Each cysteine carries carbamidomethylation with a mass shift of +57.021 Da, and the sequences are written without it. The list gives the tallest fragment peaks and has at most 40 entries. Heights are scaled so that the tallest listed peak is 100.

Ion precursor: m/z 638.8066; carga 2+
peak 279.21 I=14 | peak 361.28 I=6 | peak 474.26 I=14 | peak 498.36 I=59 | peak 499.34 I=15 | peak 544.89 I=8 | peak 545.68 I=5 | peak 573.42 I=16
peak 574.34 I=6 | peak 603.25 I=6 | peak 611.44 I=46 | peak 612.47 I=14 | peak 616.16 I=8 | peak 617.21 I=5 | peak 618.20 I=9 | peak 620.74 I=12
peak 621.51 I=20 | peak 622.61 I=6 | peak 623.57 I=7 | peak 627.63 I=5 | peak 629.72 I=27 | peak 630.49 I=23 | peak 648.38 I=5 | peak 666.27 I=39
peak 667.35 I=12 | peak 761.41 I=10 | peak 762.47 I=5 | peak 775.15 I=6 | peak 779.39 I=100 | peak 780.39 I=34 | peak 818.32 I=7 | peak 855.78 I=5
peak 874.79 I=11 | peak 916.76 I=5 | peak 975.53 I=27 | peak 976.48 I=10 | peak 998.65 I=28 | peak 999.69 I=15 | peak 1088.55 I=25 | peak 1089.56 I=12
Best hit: SCSSDELPVLGL
Confidence in the match: 90%
Chemical formula: C53H89N13O21S | Monoisotopic mass: 1275.6017 Da | Matched intensity: 64% | Bond coverage: 4 of 11 | Observed mass: 1275.599 Da
Fragment ions:
498.36 → y5
499.34 → y5 M+1
611.44 → y6
612.47 → y6 M+1
629.72 → prec-H2O++
648.38 → b6-H2O
666.27 → b6
667.35 → b6 M+1
761.41 → b7-H2O
762.47 → b7-H2O M+1
779.39 → b7
780.39 → b7 M+1
975.53 → b9
976.48 → b9 M+1
1088.55 → b10
1089.56 → b10 M+1

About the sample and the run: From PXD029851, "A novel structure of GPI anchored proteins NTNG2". The sample originates from Homo sapiens. Sample conditions: strain: Expi293F; material: purified protein from PI-PLC-released cell supernatant; genotype: transient expression of HA-NTNG2; extract: HA affinity purification, in-gel chymotrypsin digest. The protease used was chymotrypsin. Tandem mass spectra were obtained on LTQ Orbitrap Velos. Low-resolution MS/MS; allow 0.5 m/z on fragment masses.